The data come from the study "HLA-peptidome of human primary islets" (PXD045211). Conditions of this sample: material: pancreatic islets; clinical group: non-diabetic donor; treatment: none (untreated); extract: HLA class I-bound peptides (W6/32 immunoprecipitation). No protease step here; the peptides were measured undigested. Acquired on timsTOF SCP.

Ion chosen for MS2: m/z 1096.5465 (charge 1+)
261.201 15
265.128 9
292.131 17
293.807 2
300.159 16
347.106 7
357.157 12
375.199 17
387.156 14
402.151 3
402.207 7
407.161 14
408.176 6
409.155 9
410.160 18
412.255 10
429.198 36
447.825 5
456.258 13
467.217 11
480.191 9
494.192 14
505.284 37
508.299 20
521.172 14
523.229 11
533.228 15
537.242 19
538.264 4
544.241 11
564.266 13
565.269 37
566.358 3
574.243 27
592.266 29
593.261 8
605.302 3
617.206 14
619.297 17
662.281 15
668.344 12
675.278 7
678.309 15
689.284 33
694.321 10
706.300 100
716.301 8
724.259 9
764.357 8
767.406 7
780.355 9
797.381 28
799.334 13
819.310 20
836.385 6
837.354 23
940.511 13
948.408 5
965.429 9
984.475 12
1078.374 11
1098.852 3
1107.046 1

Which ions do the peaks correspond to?
300.16,b3
407.16,internal EYN
409.16,internal YNM
429.20,b4
505.28,y4
537.24,internal YNMK
564.27,a5
574.24,b5-H2O
592.27,b5
593.26,b5 isotope
668.34,y5
678.31,a6
689.28,b6-NH3
706.30,b6
780.36,y6-NH3
797.38,y6
819.31,b7-H2O
837.35,b7
948.41,b8-NH3
965.43,b8

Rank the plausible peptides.
ALDEYNMKI
Confidence: high, 99%

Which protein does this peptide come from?
Probable ATP-dependent RNA helicase DDX60 (DDX60, Q8IY21), residues 1524 to 1532.

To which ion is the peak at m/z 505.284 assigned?
The ion observed at m/z 505.284 is y4. It represents the last 4 residues (NMKI), charge 1+.